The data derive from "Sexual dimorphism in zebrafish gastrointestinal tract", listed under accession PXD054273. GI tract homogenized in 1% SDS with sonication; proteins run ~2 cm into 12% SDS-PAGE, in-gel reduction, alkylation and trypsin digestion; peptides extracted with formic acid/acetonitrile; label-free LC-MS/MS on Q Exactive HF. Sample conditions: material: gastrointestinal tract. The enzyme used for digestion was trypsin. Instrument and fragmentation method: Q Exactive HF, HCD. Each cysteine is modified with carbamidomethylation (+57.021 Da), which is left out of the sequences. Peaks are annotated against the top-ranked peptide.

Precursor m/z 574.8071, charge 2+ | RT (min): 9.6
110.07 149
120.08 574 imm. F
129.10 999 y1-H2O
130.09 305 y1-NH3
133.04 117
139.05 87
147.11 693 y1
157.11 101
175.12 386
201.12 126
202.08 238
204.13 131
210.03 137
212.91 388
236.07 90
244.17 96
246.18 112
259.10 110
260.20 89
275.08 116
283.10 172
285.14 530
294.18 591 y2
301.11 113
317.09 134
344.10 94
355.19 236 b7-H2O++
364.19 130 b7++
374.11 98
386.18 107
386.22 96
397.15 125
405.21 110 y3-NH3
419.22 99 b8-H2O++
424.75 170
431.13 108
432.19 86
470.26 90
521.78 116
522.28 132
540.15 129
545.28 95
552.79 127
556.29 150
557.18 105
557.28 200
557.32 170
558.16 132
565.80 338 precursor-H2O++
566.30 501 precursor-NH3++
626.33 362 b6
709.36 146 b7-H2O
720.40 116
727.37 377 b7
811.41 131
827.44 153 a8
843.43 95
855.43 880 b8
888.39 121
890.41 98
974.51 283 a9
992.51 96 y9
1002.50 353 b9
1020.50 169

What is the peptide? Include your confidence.
- RPETAATQFK [99%]

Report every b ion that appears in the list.
b6, b7, b8 and b9.

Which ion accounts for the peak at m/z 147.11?
Peak m/z 147.11 -> y1: the last residue (K), charge 1+.